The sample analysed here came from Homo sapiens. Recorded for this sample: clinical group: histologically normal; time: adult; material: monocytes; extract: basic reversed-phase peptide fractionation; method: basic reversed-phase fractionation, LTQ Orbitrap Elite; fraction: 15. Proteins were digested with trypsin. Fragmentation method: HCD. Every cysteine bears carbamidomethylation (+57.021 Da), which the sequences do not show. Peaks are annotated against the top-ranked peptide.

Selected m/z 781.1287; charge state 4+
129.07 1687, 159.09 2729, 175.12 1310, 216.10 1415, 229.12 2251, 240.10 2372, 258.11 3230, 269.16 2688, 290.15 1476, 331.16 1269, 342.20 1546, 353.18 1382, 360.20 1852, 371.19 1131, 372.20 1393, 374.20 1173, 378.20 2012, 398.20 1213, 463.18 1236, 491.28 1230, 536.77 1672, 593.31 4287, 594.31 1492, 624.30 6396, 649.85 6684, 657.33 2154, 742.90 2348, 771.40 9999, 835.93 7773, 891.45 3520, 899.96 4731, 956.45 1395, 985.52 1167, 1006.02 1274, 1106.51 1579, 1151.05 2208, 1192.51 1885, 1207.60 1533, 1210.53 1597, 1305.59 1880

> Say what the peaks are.
- int. GA, 129.07
- imm(W), 159.09
- y1, 175.12
- b2-H2O, 240.10
- b2, 258.11
- b3-H2O, 353.18
- y4, 360.20
- b3, 371.19
- y10²⁺, 536.77
- y11²⁺, 593.31
- y12²⁺, 649.85
- y7, 657.33
- y13²⁺, 742.90
- y14²⁺, 771.40
- y15²⁺, 835.93
- y16-NH3²⁺, 891.45
- y16²⁺, 899.96
- y9-NH3, 956.45
- y21²⁺, 1151.05
- b11-H2O, 1192.51
- y22²⁺, 1207.60
- b11, 1210.53
- b12-H2O, 1305.59

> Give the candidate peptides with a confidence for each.
EQLAEHLGDCGLQEGWLLVCRPAEGGAR (near certain, 99%)

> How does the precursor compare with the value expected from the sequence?
Taking 781.1290 as the calculated m/z, the error equals -0.4 ppm.